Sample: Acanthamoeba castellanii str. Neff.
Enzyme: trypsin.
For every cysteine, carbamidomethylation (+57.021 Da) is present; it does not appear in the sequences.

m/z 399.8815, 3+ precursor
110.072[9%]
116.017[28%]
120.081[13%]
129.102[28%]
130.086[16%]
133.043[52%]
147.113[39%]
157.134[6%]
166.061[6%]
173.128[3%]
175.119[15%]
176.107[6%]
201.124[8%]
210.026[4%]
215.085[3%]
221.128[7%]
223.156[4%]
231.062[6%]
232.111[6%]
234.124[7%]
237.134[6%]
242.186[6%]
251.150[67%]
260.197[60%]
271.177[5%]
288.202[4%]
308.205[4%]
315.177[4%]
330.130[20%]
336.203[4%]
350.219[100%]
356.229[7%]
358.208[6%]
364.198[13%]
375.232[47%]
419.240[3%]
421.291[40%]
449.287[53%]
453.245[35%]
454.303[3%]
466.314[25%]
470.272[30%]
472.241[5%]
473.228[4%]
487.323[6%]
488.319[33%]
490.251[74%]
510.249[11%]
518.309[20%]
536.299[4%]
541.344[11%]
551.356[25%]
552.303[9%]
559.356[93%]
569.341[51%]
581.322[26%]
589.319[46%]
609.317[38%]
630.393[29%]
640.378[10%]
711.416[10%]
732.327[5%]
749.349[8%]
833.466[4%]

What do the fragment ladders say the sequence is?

The precursor at m/z 399.8815, charge 3+, has a neutral mass of 1196.623 Da.

From a start of water plus a proton (19.018), the y ions read from the C-terminal end:
y1 147.113: +128.095 = K
y2 260.197: +113.084 = L/I
y4 490.251: +230.054 = perhaps D + D
y5 589.319: +99.068 = V
y6 749.349: +160.030 = C(+57.02)
From the final y ion to the full peptide (MH+): 448.28 = a gap, not read here

Reading the b ions from the N-terminus, with a proton (1.007) as the start:
b2 251.150: +250.143 = a gap that may be H + L/I (this step gives no order)
b3 350.219: +99.069 = V
b4 449.287: +99.068 = V
b5 609.317: +160.030 = C(+57.02)

Putting the steps together: {250.143}VVCV{230.054}LK. This is not a full sequence. I and L are not distinguished.

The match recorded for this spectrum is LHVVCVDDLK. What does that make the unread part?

Gap 250.143 -> LH (250.143)
Gap 230.054 -> DD (230.054)
The whole peptide comes to 1196.622 Da, against 1196.623 measured.

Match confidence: near certain
Fragment annotation: Imm-H 110.072 | y1-H2O 129.102 | y1-NH3 130.086 | Imm-C(cam) 133.043 | y1 147.113 | a2 223.156 | y2-H2O 242.186 | b2 251.150 | y2 260.197 | int(VDD) 330.130 | int(HVV) 336.203 | b3 350.219 | a4 421.291 | b4 449.287 | y4-H2O 472.241 | y4-NH3 473.228 | y4 490.251 | a5 581.322 | y5 589.319 | b5 609.317 | y6-NH3 732.327 | y6 749.349
Looks chimeric with: KGVANVAAISLR, 3+, precursor 400.25. Ions: y1 175.119 | y2 288.202 | b4 356.229 | y3 375.232 | b5 470.272 | y4 488.319 | y5 559.356 | b6 569.341 | y6 630.393 | b7 640.378 | b8 711.416